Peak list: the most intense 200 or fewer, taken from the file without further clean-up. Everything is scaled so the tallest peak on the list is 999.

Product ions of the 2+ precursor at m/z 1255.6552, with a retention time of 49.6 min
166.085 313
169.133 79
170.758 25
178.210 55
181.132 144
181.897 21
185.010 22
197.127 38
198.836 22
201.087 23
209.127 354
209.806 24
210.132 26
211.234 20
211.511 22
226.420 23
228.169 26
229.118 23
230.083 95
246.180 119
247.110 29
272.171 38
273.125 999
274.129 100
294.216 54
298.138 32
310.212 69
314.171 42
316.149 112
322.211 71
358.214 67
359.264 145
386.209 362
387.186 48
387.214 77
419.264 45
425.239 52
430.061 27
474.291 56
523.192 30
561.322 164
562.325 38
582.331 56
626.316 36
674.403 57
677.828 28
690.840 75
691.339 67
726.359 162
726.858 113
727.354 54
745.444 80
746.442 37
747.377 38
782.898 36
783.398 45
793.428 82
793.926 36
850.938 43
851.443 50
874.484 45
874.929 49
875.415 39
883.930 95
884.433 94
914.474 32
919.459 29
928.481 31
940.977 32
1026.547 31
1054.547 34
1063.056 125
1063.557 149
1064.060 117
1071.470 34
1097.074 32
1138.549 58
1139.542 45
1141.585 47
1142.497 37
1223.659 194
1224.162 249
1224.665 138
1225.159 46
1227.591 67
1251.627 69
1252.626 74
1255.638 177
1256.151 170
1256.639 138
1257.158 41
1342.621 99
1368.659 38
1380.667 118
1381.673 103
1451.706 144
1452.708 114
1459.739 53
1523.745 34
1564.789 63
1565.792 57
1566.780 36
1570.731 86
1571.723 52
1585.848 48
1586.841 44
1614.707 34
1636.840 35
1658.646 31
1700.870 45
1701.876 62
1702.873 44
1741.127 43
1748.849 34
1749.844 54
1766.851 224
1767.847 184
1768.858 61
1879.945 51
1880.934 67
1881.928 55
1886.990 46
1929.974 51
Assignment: (+26)-VM(ox)IPVLDDNQRAEIEAISDLVK, good
PTMs: an acetaldehyde adduct on the N-terminus and oxidation on M2; Share of listed intensity explained: 51%; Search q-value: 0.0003; Source protein: Isoleucine--tRNA ligase (ileS, A5FM29); Species: Flavobacterium johnsoniae; Measured neutral mass: 2509.296 Da; Order not fixed by the main ion series: V1-M2, P4-V5, L6-D7, N9-E13, V21-K22
Ions assigned: b2-CH4SO at 209.127; b2-CH4SO M+1 at 210.132; y2-H2O at 228.169; y2 at 246.180; b2 at 273.125; b2 M+1 at 274.129; internal ISD-H2O at 298.138; internal IPV at 310.212; internal AEI at 314.171; internal ISD at 316.149; b3-CH4SO at 322.211; a3 at 358.214; y3 at 359.264; b3 at 386.209; internal AISD at 387.186; b3 M+1 at 387.214; b4-CH4SO at 419.264; internal PVLD at 425.239; y4 at 474.291; y5 at 561.322; y5 M+1 at 562.325; b5 at 582.331; y6 at 674.403; y7 at 745.444; b7-CH4SO at 746.442; y14(2+) at 793.428; y14(2+) M+1 at 793.926; y15(2+) at 850.938; y15(2+) M+1 at 851.443; y8 at 874.484; b15-NH3(2+) at 874.929; y19-NH3(2+) at 1054.547; y19(2+) at 1063.056; y19(2+) M+1 at 1063.557; y19(2+) M+2 at 1064.060; p-CH4SO(2+) at 1223.659; p-CH4SO(2+) M+1 at 1224.162; p-CH4SO(2+) M+2 at 1224.665; p-CH4SO(2+) M+3 at 1225.159; b13-CH4SO at 1459.739; b13 at 1523.745; y14 at 1585.848; y14 M+1 at 1586.841; b14 at 1636.840; y15 at 1700.870; b15-CH4SO at 1701.876; b15-CH4SO M+1 at 1702.873; b15-NH3 at 1748.849; b15-NH3 M+1 at 1749.844

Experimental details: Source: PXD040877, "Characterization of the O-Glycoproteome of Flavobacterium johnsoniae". Derived from Flavobacterium johnsoniae UW101. Sample details: strain: UW101; material: soluble fraction; extract: SDS-PAGE gel bands, trypsin digest. Protease: trypsin. Measurements were performed with Orbitrap Fusion Lumos as the instrument.